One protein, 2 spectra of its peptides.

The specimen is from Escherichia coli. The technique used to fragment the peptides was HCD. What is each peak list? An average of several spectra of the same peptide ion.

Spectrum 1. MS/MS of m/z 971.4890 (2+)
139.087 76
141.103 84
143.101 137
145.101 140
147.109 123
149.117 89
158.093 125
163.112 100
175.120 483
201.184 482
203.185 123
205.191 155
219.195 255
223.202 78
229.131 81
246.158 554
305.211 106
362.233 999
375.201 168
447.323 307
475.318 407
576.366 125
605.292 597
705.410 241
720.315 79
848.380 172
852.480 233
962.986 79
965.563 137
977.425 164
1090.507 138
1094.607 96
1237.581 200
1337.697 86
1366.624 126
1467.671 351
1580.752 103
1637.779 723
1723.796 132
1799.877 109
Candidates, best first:
1. [iTRAQ8plex]-GITEFIEQDTEEAR | high
Fragment ions: 158.093 y1-NH3; 175.120 y1; 229.131 y2-NH3; 246.158 y2; 305.211 tag ion; 362.233 b1; 375.201 y3; 447.323 a2; 475.318 b2; 576.366 b3; 605.292 y5; 705.410 b4; 720.315 y6; 848.380 y7; 852.480 b5; 962.986 p-NH3^2+; 965.563 b6; 977.425 y8; 1090.507 y9; 1094.607 b7; 1237.581 y10; 1337.697 b9; 1366.624 y11; 1467.671 y12; 1580.752 y13

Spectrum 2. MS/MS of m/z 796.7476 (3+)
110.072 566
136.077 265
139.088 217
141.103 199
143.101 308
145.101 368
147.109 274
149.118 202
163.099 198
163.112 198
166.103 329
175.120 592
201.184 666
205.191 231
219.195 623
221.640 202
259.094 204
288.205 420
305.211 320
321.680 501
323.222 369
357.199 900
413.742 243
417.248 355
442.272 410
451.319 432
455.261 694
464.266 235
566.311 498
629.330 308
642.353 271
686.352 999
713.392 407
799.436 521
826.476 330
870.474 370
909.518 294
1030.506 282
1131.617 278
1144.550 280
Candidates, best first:
1. [iTRAQ8plex]-HAEALTFGLNC[Carbamidomethyl]ALGPDELR | high
Fragment ions: 110.072 H immonium; 175.120 y1; 221.640 b1^2+; 288.205 y2; 305.211 tag ion; 321.680 b3^2+; 357.199 b4^2+; 413.742 b5^2+; 417.248 y3; 442.272 b1; 455.261 b6-H2O^2+; 464.266 b6^2+; 566.311 b8^2+; 629.330 y5; 642.353 b3; 686.352 y6; 713.392 b4; 799.436 y7; 826.476 b5; 870.474 y8; 909.518 b6-H2O; 1030.506 y9; 1131.617 b8; 1144.550 y10

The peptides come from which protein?
Methionine synthase (metH, P13009).

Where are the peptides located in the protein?
HAEALTFGLNCALGPDELR (237-255), GITEFIEQDTEEAR (670-683).

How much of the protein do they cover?
Coverage by residue: 33 of 1227 (3%).